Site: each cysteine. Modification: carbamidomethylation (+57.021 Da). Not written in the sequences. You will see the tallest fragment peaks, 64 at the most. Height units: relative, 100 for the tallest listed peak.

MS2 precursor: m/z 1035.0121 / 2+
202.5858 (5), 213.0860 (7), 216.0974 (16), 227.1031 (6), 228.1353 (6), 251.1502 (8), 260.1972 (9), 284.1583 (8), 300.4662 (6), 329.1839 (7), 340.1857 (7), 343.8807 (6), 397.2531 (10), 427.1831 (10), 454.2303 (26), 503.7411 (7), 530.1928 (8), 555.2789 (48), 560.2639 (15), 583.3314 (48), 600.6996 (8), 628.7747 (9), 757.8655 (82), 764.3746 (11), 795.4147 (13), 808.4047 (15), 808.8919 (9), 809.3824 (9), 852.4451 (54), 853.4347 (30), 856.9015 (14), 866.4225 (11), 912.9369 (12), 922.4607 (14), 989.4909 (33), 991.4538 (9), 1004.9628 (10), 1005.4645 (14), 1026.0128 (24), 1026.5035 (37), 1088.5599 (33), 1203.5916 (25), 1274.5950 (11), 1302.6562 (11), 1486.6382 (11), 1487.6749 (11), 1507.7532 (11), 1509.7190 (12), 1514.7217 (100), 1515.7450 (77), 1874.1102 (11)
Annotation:
260.1972  y2
397.2531  y3
583.3314  y4
795.4147  y6
852.4451  y7
989.4909  y8
1088.5599  y9
1203.5916  y10
1302.6562  y11
1514.7217  y13
757.8655  y13^2
555.2789  b5
866.4225  b8
1274.5950  b12
1026.0128  precursor-18^2
1026.5035  precursor-17^2
213.0860  internal-PD
228.1353  internal-IN
251.1502  internal-HL
427.1831  internal-PDVD
Peptide candidates:
  (+42.01)-VDINAPDVDVHGPDWHLK - very strong, 99%
Modifications: acetylation on the N-terminus; Calculated mass: 2068.0014 Da; Precursor mass error: +4.0 ppm; Matched intensity: 58%; Order not fixed by the main ion series: V1-A5, P6-D7, P13-D14, L17-K18

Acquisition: Source species: Homo sapiens. The sample: strain: LoVo. Proteolytic enzyme: trypsin. Fragmentation mode: HCD.